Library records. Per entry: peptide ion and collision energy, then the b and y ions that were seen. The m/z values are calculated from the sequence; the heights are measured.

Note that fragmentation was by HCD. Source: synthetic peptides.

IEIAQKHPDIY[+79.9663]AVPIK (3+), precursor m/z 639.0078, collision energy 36
147.113 400 y1
243.134 769 b2
260.197 120 y2
356.218 70 b3
357.250 999 y3
427.255 30 b4
442.238 30 y7^2
456.318 60 y4
516.777 80 b9^2
527.355 30 y5
548.278 130 y9^2
573.319 30 b10^2
616.807 50 y10^2
680.855 50 y11^2
694.834 130 b11^2
730.353 110 b12^2
770.385 50 y6
780.403 130 y13^2
836.945 90 y14^2
883.469 70 y7
901.466 40 y15^2
998.496 60 y8
1032.547 20 b9
1095.549 330 y9
1232.608 60 y10
1360.703 10 y11

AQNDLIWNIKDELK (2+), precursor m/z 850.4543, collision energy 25
147.113 120 y1
200.103 230 b2
429.173 260 b4
542.257 240 b5
632.361 60 y5
655.341 120 b6
750.906 250 y12^2
814.936 80 y13^2
841.420 450 b7
859.488 320 y7
1045.568 999 y8
1068.547 110 b9
1158.652 589 y9
1271.736 280 y10
1386.763 90 y11
1500.806 340 y12

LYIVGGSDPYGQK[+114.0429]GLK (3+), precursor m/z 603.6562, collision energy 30
147.113 100 y1
260.197 30 y2
277.155 999 b2
317.218 110 y3
372.722 20 y6^2
390.239 260 b3
454.253 10 y7^2
489.307 40 b4
502.780 829 y8^2
559.356 130 y4
560.293 110 y9^2
603.809 100 y10^2
632.320 120 y11^2
660.831 709 y12^2
687.415 50 y5
710.365 649 y13^2
744.436 350 y6
766.907 270 y14^2
805.409 30 b8
848.439 50 y15^2
907.500 150 y7
1004.552 729 y8
1119.579 90 y9
1206.611 40 y10
1263.633 30 y11
1320.654 180 y12
1419.723 20 y13

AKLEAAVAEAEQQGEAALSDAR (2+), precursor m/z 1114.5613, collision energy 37
175.119 130 y1
200.139 200 b2
246.156 999 y2
313.223 130 b3
361.183 40 y3
448.215 90 y4
513.303 120 b5
561.299 80 y5
584.340 150 b6
632.336 90 y6
683.409 130 b7
703.373 190 y7
754.446 30 b8
832.416 40 y8
883.488 40 b9
889.437 210 y9
954.525 20 b10
1017.496 120 y10
1083.568 10 b11
1145.555 160 y11
1274.597 190 y12
1345.634 290 y13
1474.677 190 y14
1545.714 460 y15
1644.782 210 y16
1715.819 140 y17
1786.857 90 y18
1915.899 40 y19

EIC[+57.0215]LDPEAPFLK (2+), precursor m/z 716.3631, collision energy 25
147.113 40 y1
243.134 80 b2
260.197 20 y2
401.229 40 y7^2
403.165 200 b3
407.265 10 y3
504.318 230 y4
516.249 40 b4
575.355 90 y5
595.300 240 y10^2
631.276 80 b5
651.842 10 y11^2
704.398 20 y6
801.451 999 y7
916.477 509 y8
928.408 30 b8
1029.562 230 y9
1189.592 200 y10